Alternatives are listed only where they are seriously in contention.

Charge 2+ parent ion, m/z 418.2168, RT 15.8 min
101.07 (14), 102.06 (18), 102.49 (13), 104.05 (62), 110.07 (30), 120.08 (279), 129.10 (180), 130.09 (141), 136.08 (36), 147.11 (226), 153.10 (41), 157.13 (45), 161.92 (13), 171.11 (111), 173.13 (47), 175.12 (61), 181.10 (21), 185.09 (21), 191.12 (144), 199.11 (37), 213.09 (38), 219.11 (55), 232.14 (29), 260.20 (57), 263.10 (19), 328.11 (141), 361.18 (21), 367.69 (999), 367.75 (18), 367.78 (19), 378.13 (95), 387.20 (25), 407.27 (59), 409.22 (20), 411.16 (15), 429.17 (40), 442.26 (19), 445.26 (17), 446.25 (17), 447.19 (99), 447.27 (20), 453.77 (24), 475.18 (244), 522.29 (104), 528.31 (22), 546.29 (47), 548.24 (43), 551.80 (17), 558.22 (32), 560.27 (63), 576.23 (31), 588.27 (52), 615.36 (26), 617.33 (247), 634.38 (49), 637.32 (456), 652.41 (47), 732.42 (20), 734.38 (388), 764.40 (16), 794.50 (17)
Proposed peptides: {"TPDDFIK": 0.99}
PTMs: none
Precursor error: +8.0 ppm
Matched intensity: 72%
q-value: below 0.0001
From protein: Dimethyl sulfoxide reductase DmsA (DEACI_1722, A0A8S0WHC7)
Order not shown by the fragments: none
Labelled peaks: 147.11 -> y1+; 260.20 -> y2+; 407.27 -> y3+; 522.29 -> y4+; 637.32 -> y5+; 734.38 -> y6+; 367.69 -> y6++; 199.11 -> b2+; 429.17 -> b4+; 576.23 -> b5+; 129.10 -> y1-H2O+; 130.09 -> y1-NH3+; 181.10 -> b2-H2O+; 411.16 -> b4-H2O+; 558.22 -> b5-H2O+; 171.11 -> a2+; 548.24 -> a5+; 185.09 -> int PD-CO; 213.09 -> int PD; 263.10 -> int DF; 328.11 -> int PDD; 378.13 -> int DDF; 475.18 -> int PDDF; 588.27 -> int PDDFI; 120.08 -> immonium F

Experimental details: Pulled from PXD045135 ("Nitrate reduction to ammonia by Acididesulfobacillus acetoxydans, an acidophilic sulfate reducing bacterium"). The material is from Acididesulfobacillus acetoxydans. Recorded for this sample: strain: DSM 29876; material: cells; medium: anoxic basal medium with glycerol and yeast extract; time: mid-exponential phase; treatment: nitrate as electron acceptor (20 mM nitrate). The sample was digested using trypsin. Precursors were fragmented using HCD; instrument: Orbitrap Exploris 480.